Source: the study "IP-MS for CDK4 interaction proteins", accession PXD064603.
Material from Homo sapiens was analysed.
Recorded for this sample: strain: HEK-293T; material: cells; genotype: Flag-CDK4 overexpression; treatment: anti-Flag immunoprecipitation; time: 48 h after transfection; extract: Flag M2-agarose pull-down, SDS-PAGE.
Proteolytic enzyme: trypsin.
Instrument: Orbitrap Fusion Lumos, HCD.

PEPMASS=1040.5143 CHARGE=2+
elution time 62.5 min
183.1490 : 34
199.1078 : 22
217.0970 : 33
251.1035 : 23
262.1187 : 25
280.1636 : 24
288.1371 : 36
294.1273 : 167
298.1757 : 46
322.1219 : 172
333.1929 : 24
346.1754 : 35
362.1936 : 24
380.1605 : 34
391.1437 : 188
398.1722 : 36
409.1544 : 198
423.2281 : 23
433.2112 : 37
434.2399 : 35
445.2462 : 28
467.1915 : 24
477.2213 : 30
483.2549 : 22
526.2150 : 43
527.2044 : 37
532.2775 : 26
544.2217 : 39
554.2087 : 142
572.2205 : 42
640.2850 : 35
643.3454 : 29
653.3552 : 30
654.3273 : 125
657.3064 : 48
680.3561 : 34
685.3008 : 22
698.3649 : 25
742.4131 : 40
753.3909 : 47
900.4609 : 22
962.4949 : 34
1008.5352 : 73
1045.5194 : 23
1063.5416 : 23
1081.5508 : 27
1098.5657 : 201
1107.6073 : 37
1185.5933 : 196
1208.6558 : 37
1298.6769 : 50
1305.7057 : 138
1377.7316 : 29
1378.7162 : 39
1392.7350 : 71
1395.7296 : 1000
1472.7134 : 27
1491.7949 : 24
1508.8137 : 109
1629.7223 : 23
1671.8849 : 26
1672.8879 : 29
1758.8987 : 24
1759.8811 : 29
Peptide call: C(+71.04)FSYLPISPTFVGYTWK (confidence 0.75)
Precursor neutral mass: 2079.014 Da
Fragment ions: 333.1929 [y2] | 434.2399 [y3] | 654.3273 [y5] | 753.3909 [y6] | 900.4609 [y7] | 1098.5657 [y9] | 1185.5933 [y10] | 1298.6769 [y11] | 1395.7296 [y12] | 698.3649 [y12++] | 1508.8137 [y13] | 1671.8849 [y14] | 1758.8987 [y15] | 322.1219 [b2] | 409.1544 [b3] | 572.2205 [b4] | 685.3008 [b5] | 1377.7316 [y12-H2O] | 1378.7162 [y12-NH3] | 1491.7949 [y13-NH3] | 391.1437 [b3-H2O] | 554.2087 [b4-H2O] | 294.1273 [a2] | 544.2217 [a4] | 657.3064 [a5] | 199.1078 [internal-PT] | 251.1035 [internal-SY] | 280.1636 [internal-PIS-H2O] | 298.1757 [internal-PIS] | 346.1754 [internal-PTF] | 380.1605 [internal-FSY-H2O] | 398.1722 [internal-FSY] | 433.2112 [internal-SPTF] | 445.2462 [internal-PTFV] | 643.3454 [internal-PISPTF] | 1672.8879 [y14 iso1]